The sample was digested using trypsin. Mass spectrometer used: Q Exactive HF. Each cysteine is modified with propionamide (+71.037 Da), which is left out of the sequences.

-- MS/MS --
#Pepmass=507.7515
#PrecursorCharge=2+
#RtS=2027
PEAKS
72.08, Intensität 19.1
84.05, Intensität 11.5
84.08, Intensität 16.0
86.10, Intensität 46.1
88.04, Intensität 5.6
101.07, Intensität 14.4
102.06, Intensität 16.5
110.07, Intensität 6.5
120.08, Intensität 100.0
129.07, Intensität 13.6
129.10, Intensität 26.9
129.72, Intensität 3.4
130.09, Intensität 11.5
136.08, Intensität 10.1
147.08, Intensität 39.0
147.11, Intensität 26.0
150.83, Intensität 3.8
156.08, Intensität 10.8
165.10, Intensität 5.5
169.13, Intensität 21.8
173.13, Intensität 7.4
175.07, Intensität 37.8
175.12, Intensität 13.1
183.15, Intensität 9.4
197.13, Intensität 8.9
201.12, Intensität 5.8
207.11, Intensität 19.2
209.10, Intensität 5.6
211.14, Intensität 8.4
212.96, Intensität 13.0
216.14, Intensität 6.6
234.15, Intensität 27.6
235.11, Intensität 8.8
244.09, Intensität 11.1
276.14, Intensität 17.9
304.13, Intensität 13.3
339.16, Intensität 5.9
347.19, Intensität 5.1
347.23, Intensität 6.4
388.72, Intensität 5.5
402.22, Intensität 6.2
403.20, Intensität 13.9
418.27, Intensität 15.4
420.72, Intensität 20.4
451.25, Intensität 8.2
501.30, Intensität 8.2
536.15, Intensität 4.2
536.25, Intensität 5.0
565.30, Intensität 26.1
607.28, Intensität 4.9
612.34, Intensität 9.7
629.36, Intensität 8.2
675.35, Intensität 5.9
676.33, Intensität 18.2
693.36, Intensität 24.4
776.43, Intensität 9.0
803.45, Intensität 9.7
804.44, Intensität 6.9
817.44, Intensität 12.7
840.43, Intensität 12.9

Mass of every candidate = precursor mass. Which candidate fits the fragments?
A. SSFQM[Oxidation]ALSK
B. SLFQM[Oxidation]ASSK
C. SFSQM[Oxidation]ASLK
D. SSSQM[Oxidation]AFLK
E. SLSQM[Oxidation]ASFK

A

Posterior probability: 99%
Explained peaks: 84.05 -> Imm-Q-NH3, 84.08 -> Imm-K-NH3, 86.10 -> Imm-L/I, 101.07 -> Imm-Q, 120.08 -> Imm-F, 129.10 -> y1-H2O, 130.09 -> y1-NH3, 147.08 -> a2, 147.11 -> y1, 175.07 -> b2, 201.12 -> y4-NH3(2+), 207.11 -> int(SF-CO), 216.14 -> y2-H2O, 234.15 -> y2, 235.11 -> int(SF), 276.14 -> int(FQ), 304.13 -> b3-H2O, 347.19 -> y6(2+), 347.23 -> y3, 388.72 -> y7-CH4SO(2+), 418.27 -> y4, 420.72 -> y7(2+), 501.30 -> y5-CH4SO, 565.30 -> y5, 629.36 -> y6-CH4SO, 675.35 -> y6-H2O, 676.33 -> y6-NH3, 693.36 -> y6, 776.43 -> y7-CH4SO, 840.43 -> y7